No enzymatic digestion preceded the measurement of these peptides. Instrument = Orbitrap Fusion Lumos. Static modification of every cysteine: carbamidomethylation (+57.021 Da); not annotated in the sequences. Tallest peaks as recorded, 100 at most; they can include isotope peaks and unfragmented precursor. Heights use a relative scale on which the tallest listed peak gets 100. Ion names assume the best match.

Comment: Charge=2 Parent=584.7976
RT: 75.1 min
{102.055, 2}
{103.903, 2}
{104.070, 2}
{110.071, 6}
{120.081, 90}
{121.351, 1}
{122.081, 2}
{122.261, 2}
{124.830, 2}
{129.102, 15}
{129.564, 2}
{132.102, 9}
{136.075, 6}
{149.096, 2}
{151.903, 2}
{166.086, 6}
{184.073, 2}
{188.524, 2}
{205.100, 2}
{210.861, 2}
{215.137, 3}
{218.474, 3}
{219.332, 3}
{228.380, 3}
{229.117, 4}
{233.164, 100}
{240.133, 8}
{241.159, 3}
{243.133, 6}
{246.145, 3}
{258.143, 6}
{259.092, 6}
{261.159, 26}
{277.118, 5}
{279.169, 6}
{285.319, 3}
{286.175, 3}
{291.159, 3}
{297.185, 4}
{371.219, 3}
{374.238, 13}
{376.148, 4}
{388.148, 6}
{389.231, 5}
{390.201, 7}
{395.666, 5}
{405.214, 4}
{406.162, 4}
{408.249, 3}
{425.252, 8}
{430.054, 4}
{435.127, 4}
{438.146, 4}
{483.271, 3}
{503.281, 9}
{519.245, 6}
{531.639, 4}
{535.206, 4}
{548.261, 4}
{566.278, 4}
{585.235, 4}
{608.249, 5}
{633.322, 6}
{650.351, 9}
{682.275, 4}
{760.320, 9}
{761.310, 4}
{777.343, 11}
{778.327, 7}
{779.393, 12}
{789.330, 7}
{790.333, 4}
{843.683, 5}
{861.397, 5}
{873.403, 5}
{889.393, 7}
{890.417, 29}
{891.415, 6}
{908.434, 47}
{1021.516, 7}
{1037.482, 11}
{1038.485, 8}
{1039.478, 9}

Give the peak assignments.
132.102	y1 +L
246.145	y2 +N
374.238	y3 +K
503.281	y4 +E
650.351	y5 +F
779.393	y6 +E
908.434	y7 +E
1021.516	y8 +L
261.159	b2 +FL
390.201	b3 +E
519.245	b4 +E
1037.482	b8
229.117	y2-NH3
633.322	y5-NH3
890.417	y7-H2O
777.343	b6-H2O
233.164	a2
215.137	internal LE-CO
240.133	internal EK-H2O
243.133	internal LE
258.143	internal EK
259.092	internal EE
277.118	internal EF
388.148	internal EEF-H2O
405.214	internal FEK
406.162	internal EEF
535.206	internal EEFE
102.055	imm E
120.081	imm F
891.415	y7-H2O isotope
1038.485	b8 isotope

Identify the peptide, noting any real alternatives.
{"FLEEFEKNL": "99%"}